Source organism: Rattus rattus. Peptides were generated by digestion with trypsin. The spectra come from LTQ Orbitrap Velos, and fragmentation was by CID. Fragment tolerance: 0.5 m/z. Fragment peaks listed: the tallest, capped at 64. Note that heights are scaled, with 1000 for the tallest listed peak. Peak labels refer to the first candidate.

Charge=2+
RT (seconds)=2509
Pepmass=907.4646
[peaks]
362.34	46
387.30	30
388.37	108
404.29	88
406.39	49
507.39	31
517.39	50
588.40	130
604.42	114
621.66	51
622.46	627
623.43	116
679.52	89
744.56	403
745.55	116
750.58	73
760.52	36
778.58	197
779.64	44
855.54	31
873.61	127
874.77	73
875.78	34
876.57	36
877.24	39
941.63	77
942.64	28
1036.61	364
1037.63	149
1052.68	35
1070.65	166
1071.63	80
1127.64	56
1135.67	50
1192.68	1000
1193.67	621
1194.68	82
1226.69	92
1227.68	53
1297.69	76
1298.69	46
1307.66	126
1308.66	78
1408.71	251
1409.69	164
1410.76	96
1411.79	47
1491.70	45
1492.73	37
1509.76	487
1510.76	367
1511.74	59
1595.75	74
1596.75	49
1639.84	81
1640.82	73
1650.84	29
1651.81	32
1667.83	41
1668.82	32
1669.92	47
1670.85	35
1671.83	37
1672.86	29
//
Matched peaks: 404.29 -> y4, 517.39 -> y5, 588.40 -> y6, 744.56 -> y8, 873.61 -> y9, 1036.61 -> y10, 1135.67 -> y11, 1192.68 -> y12, 1307.66 -> y13, 1408.71 -> y14, 406.39 -> b1, 507.39 -> b2, 622.46 -> b3, 679.52 -> b4, 778.58 -> b5, 941.63 -> b6, 1070.65 -> b7, 1127.64 -> b8, 1226.69 -> b9, 1297.69 -> b10, 1639.84 -> b14, 387.30 -> y4-17, 855.54 -> y9-18, 604.42 -> b3-18, 760.52 -> b5-18, 1052.68 -> b7-18, 750.58 -> a5, 623.43 -> b3 iso1, 745.55 -> y8 iso1, 779.64 -> b5 iso1, 874.77 -> y9 iso1, 942.64 -> b6 iso1, 1037.63 -> y10 iso1, 1071.63 -> b7 iso1, 1193.67 -> y12 iso1, 1227.68 -> b9 iso1, 1298.69 -> b10 iso1, 1308.66 -> y13 iso1, 1409.69 -> y14 iso1, 1640.82 -> b14 iso1
ID: (+304.21)-TTDGVYEGVAIGGDR
Match probability: 99%
Alternatives: none in contention
Modifications: an iTRAQ 8-plex tag on the N-terminus
Theoretical neutral mass: 1812.9161 Da
Explained intensity: 76%
Cleavages seen: 12 of 14
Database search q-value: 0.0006
Stretches of unproven order: G12-D14